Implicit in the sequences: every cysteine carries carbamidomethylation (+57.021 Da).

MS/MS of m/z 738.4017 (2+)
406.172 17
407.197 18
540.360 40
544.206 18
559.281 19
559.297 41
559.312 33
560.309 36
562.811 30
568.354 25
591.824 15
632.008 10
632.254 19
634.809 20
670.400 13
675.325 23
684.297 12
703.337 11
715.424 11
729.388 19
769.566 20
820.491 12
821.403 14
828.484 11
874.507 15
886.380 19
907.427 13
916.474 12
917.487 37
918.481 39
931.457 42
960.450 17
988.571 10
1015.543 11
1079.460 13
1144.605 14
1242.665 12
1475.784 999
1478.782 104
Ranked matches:
#1 RAQLVFSDPEVSK (0.90)
Formula: C65H106N18O21; Monoisotopic mass: 1474.7780 Da; Error: +7.4 ppm; Bond coverage: 4 of 12; From protein: Glucosylceramidase (SAMN05444388_101371, A0A1M5GEM5); Location: 287-299; Stretches of unproven order: R1-V5, S7-D8, P9-V11, S12-K13
Matched peaks: 559.312 [y5] | 568.354 [b5] | 715.424 [b6] | 917.487 [b8] | 1242.665 [b11] | 540.360 [a5] | 729.388 [prec-H2O++] | 1475.784 [prec]

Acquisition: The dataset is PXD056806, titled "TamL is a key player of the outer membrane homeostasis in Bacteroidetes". Sample organism: Flavobacterium johnsoniae. Sample conditions: medium: CYE medium. Enzyme: trypsin. Spectrometer: timsTOF Pro.